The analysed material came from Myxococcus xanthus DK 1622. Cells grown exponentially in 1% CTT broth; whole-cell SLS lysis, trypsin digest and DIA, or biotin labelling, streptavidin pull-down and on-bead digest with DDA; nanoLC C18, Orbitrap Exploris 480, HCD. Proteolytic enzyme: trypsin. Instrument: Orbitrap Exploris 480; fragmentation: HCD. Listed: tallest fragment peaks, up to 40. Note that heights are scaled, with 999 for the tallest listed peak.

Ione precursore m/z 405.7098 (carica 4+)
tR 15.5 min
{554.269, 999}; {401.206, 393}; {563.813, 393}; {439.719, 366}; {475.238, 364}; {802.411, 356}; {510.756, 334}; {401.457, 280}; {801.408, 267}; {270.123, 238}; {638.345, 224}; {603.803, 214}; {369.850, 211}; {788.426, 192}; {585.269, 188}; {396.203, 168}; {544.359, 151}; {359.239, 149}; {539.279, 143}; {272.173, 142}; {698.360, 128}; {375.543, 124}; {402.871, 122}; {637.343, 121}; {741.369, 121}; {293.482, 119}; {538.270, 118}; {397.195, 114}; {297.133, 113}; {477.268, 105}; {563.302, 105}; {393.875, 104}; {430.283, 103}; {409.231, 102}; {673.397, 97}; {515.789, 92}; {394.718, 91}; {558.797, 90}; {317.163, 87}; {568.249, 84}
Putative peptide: not identified